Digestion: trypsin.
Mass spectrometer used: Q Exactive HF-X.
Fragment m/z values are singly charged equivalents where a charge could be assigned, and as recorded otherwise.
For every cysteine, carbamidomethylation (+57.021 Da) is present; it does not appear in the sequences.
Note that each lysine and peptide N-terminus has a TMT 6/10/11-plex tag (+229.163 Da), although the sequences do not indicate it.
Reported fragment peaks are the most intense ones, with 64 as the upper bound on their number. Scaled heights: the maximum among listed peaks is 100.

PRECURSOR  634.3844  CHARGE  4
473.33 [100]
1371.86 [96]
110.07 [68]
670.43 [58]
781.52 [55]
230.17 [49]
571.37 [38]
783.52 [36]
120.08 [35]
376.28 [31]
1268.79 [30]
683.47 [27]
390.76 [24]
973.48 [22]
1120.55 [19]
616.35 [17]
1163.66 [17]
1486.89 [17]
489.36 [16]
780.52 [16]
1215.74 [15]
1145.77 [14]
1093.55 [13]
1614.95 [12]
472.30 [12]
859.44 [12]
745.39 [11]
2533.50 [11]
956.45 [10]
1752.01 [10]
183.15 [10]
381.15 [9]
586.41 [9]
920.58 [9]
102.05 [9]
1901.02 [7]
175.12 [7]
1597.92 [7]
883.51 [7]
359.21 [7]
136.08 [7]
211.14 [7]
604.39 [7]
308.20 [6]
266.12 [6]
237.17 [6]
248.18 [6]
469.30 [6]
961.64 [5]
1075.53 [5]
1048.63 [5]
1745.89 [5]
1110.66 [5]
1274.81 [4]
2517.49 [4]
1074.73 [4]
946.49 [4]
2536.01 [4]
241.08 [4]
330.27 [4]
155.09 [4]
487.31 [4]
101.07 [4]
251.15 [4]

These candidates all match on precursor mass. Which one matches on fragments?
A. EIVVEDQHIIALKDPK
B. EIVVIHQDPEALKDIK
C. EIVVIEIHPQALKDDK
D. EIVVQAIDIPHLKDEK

The answer is B.

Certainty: 99%
Fragment ions:
Q immonium	101.07
E immonium	102.05
H immonium	110.07
whole tag	230.17
int(IH)	251.15
int(HQ)	266.12
b1	359.21
y1	376.28
int(HQD)	381.15
b2	472.30
y2	489.36
b3	571.37
y3	604.39
b4	670.43
b5	783.52
int(PEALKD)	883.51
b6	920.58
y4	961.64
b7	1048.63
y5	1074.73
y6	1145.77
b8	1163.66
y7	1274.81
y8	1371.86
y9	1486.89
y10-NH3	1597.92
y10	1614.95
y11	1752.01